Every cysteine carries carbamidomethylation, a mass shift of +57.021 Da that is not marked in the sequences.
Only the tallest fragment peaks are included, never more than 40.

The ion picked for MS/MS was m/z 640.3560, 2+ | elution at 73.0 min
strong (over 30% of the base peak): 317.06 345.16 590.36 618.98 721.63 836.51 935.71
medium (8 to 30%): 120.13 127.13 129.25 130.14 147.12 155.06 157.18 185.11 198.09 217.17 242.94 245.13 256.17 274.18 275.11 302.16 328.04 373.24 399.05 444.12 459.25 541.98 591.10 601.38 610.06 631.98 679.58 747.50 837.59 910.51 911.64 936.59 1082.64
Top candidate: (+43.01)-GPFVDGYLLKK
Assignment confidence: 0.80
Neutral mass: 1278.697 Da
Ion assignments: 147.12 = y1, 275.11 = y2, 721.63 = y6, 836.51 = y7, 935.71 = y8, 1082.64 = y9, 541.98 = y9^2, 590.36 = y10^2, 198.09 = b2, 345.16 = b3, 444.12 = b4, 317.06 = a3, 120.13 = Imm-F, 837.59 = y7 iso1, 936.59 = y8 iso1

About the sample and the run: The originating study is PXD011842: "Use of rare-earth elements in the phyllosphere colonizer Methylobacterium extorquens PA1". Organism: Methylorubrum extorquens PA1. The protease used was trypsin. Instrument: Orbitrap Fusion; fragmentation: HCD. MS2 resolution: low (0.5 m/z tolerance).